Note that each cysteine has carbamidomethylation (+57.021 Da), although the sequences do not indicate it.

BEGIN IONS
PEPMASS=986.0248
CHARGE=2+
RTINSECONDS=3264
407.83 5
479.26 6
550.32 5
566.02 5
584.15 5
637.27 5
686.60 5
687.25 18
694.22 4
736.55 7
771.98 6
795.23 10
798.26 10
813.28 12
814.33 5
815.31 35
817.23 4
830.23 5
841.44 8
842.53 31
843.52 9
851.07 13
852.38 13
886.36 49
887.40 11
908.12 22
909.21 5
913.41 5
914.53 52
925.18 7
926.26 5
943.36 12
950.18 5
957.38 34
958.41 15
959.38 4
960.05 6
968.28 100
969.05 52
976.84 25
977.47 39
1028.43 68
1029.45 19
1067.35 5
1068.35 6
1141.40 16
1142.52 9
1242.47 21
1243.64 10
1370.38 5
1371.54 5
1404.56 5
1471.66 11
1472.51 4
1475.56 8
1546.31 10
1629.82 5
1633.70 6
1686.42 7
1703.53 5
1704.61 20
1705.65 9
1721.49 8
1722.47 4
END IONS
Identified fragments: 550.32 = y6, 687.25 = y7 +H, 815.31 = y8 +Q, 886.36 = y9 +A, 957.38 = y10 +A, 1028.43 = y11 +A, 1141.40 = y12 +I, 1242.47 = y13 +T, 1471.66 = y15 +TQ, 771.98 = y16 2+ +A, 1629.82 = y17 +S, 851.07 = y18 2+ +A, 830.23 = b9, 943.36 = b10 +I, 798.26 = y8-NH3, 584.15 = b7-NH3, 813.28 = b9-NH3, 1067.35 = b12-H2O, 1068.35 = b12-NH3, 1404.56 = b15-NH3, 1475.56 = b16-NH3, 1633.70 = b18-NH3, 1704.61 = b19-NH3, 976.84 = precursor-H2O 2+, 814.33 = b9-NH3 isotope, 887.40 = y9 isotope, 958.41 = y10 isotope, 1029.45 = y11 isotope, 1142.52 = y12 isotope, 1243.64 = y13 isotope, 1472.51 = y15 isotope, 1705.65 = b19-NH3 isotope
Best candidate: QAAASATQTIAAAQHAASAPK(+6), 0.99
Modified residues: a heavy SILAC label on K21; Elemental formula: C76[13C]6H137N27O29; Precursor error: +3.7 ppm; Intensity explained: 51%; Bonds covered: 12 of 20; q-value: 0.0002; Protein match: Talin-1 (Tln1, P26039); Position in protein: 923-943; Measured neutral mass: 1970.035 Da; Residues the ladder does not order: Q1-A3, T7-Q8, A16-K21

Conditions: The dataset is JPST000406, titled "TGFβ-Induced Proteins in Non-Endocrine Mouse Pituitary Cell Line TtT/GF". This one is from Mus musculus. Conditions of this sample: strain: TtT/GF; material: cultured cells; silac mix: vehicle (light) and SB431542 TGFβ receptor I inhibitor (heavy); fraction: fraction 19. Enzyme: trypsin. What were the spectra measured on? LTQ Orbitrap. Expect fragment mass errors of up to 0.5 m/z.